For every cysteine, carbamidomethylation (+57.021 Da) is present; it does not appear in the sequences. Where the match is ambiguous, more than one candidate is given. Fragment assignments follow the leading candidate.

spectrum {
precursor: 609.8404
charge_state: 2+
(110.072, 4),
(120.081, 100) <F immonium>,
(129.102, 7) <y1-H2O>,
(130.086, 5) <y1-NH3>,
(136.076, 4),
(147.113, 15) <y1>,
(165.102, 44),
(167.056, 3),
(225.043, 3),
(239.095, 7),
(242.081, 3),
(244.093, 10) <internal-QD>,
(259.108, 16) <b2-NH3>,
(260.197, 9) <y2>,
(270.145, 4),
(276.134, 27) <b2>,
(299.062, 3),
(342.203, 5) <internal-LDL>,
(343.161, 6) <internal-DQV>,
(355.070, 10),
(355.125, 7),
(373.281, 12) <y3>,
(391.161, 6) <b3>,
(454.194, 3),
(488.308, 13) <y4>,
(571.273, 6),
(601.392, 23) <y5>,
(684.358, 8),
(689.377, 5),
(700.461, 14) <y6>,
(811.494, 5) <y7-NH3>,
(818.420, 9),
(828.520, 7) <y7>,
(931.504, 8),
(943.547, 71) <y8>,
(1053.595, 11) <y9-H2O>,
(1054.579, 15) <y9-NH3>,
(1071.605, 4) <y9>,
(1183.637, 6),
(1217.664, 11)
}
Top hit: FQDQVLDLLK
ID confidence: 99%
Alternative assignments: none found
Mods: none
Calculated monoisotopic mass: 1217.6656 Da
Precursor mass error: +0.5 ppm
Bond coverage: 9 of 9
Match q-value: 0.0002
Protein match: Fanconi anemia group I protein (FANCI, Q9NVI1)
Taxon: Homo sapiens
Observed mass: 1217.666 Da
Residues whose order the peaks leave open: none

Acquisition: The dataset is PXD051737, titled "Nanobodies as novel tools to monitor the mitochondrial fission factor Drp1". The origin of the sample is Homo sapiens. Sample conditions: strain: HEK293; material: cell lysate pull-down (bound fraction); extract: nanotrap immunoprecipitation. The proteins underwent trypsin digestion. Instrument: Q Exactive HF. Fragment m/z values are singly charged equivalents where a charge could be assigned, and as recorded otherwise.